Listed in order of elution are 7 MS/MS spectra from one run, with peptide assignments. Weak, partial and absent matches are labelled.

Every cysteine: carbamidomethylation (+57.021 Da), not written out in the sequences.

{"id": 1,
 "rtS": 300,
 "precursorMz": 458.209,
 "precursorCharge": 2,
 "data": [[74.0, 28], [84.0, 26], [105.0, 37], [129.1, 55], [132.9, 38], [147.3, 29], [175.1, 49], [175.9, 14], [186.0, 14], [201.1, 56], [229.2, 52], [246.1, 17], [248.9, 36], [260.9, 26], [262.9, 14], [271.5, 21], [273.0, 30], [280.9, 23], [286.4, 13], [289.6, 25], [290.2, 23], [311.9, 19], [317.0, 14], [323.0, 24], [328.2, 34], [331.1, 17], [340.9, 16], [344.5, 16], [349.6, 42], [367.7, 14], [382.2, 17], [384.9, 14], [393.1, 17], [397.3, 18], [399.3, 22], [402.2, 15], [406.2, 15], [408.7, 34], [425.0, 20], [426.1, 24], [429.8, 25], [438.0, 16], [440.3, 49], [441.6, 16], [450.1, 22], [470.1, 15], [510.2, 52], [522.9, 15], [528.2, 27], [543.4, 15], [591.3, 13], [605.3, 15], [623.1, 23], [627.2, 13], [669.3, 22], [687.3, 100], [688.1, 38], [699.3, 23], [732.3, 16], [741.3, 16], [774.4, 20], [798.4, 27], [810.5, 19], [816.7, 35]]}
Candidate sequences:
  VECQSHR (0.65)
Peaks accounted for: 687.3: y5; 201.1: a2; 229.2: b2; 175.1: y1; 816.7: y6; 408.7: y6^2; 798.4: y6-H2O; 399.3: y3; 669.3: y5-H2O; 382.2: y3-NH3; 741.3: b6

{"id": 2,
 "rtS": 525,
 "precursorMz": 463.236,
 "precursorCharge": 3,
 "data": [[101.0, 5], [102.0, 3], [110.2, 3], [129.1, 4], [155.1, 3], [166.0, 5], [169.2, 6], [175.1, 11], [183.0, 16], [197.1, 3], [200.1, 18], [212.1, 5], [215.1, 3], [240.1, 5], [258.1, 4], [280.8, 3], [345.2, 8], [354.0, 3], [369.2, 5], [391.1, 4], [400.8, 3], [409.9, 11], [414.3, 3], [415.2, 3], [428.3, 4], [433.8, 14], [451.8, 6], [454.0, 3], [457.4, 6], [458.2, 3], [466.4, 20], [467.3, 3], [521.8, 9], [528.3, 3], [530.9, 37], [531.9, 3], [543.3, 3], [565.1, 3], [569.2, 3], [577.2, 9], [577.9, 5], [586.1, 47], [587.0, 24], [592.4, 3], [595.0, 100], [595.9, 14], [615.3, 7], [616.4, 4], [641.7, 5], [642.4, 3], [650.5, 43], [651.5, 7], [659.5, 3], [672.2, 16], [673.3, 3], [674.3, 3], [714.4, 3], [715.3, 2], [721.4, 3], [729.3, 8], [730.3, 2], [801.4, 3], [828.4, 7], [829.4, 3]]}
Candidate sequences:
  AQQELEEQTRR (0.98)
Matched intensity: 52% | Protein match: Moesin (MSN, P26038) | Protein positions: 361-371
Peaks accounted for: 595.0: y9^2; 586.1: y9-H2O^2; 530.9: y8^2; 466.4: y7^2; 200.1: b2; 183.0: b2-NH3; 433.8: y10-H2O^3; 175.1: y1; 409.9: y6^2; 521.8: y8-H2O^2; 345.2: y5^2; 828.4: b7; 829.4: b7 13C; 414.3: y3-H2O

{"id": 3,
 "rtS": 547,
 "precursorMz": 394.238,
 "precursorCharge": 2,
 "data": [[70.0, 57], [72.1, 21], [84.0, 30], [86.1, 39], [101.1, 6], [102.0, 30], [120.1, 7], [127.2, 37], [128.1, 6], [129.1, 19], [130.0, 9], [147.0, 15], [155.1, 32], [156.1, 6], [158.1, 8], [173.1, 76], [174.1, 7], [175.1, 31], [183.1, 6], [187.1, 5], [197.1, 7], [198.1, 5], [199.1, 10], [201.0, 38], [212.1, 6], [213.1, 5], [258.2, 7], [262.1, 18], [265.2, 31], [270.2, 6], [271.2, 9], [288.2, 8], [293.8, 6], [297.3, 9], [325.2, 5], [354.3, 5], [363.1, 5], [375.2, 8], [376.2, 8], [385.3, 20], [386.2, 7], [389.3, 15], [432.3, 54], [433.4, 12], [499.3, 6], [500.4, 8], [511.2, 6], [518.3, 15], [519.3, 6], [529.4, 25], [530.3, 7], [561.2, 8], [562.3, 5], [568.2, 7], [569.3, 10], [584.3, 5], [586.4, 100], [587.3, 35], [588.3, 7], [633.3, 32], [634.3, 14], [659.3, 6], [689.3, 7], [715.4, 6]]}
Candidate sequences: no reliable match

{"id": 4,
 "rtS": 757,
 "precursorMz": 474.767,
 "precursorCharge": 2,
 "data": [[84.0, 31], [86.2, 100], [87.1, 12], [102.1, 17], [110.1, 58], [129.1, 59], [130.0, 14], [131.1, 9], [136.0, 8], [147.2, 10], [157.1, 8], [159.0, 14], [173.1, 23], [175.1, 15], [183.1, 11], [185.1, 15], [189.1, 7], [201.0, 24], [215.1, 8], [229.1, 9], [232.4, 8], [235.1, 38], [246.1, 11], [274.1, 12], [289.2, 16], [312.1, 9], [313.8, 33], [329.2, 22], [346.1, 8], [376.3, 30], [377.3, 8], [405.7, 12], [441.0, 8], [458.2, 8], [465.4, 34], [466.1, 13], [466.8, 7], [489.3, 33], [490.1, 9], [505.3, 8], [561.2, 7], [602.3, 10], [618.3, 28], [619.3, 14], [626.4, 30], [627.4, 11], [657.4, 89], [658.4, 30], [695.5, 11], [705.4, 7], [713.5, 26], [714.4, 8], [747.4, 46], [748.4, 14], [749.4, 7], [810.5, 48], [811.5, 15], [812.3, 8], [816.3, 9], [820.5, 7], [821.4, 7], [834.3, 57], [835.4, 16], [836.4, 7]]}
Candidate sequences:
  QFAILSGGR (0.90)
Matched intensity: 23% | Protein match: Probable guanine nucleotide exchange factor MCF2L2 (MCF2L2, Q86YR7) | Protein positions: 48-56
Peaks accounted for: 86.2: Imm-L/I; 465.4: precursor-H2O^2; 489.3: y5; 376.3: y4; 329.2: b3-H2O; 289.2: y3; 175.1: y1; 602.3: y6; 490.1: y5 13C; 377.3: y4 13C; 157.1: y1-H2O; 215.1: y2-NH3; 820.5: y8

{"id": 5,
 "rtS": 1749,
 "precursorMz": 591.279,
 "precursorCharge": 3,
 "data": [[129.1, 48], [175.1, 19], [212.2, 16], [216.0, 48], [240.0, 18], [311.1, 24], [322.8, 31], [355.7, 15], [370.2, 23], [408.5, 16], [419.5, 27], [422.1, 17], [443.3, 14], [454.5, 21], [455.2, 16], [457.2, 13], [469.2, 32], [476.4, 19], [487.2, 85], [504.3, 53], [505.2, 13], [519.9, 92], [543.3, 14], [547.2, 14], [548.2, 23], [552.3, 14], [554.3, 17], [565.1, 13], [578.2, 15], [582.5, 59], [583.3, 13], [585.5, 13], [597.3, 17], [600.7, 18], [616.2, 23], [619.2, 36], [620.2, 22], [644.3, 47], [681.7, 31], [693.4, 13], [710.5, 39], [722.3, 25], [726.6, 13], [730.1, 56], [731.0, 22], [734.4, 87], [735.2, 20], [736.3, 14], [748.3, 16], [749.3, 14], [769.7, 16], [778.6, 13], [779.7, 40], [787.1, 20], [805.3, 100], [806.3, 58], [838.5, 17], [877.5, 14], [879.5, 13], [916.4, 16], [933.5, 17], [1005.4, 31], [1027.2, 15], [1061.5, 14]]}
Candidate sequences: unknown

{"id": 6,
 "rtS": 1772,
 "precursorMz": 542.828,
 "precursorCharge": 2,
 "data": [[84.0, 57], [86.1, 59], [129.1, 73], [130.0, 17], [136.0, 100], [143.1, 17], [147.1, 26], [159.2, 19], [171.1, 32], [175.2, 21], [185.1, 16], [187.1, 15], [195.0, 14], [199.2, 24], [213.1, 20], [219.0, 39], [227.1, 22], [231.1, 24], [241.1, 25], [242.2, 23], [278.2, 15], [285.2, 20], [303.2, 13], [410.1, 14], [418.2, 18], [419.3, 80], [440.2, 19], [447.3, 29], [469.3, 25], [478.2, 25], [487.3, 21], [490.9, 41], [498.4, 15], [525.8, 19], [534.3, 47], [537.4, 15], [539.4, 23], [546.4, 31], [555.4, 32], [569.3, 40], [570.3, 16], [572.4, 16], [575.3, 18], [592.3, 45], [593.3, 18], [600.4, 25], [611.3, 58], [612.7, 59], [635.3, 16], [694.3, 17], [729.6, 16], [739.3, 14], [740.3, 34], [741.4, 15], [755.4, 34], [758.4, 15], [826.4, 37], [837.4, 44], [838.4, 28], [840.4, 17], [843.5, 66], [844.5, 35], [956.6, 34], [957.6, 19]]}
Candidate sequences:
  KLNEILQAR (0.95)
Matched intensity: 17%
Peaks accounted for: 843.5: y7; 86.1: Imm-L/I; 844.5: y7 13C; 956.6: y8; 600.4: y5; 487.3: y4; 175.2: y1; 957.6: y8 13C; 694.3: b6-NH3; 729.6: y6

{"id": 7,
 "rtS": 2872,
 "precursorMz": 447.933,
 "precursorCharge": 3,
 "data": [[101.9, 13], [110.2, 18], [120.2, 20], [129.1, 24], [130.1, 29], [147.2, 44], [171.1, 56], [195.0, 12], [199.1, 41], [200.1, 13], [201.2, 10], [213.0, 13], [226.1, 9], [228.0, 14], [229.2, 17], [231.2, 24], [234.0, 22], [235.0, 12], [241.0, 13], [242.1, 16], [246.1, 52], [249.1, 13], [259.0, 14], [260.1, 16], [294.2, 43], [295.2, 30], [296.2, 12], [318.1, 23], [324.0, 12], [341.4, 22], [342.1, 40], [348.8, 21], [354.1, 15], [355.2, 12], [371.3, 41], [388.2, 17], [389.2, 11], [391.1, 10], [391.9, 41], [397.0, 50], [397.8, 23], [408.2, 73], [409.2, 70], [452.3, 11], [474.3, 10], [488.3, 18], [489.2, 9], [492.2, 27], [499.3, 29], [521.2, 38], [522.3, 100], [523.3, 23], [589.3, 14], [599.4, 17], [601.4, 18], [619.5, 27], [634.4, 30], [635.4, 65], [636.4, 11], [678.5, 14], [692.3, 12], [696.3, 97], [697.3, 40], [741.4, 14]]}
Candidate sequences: unassigned

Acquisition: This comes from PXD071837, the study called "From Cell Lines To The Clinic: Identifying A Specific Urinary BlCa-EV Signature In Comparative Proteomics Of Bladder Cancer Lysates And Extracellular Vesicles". Source organism: Homo sapiens. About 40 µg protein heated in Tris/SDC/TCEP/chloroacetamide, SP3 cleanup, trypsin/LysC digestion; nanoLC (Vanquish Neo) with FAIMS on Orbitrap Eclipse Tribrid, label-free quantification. The proteins had been digested by trypsin. The instrument was Orbitrap Eclipse, and the fragmentation method was HCD. The fragment scans are low resolution (about ±0.5 m/z).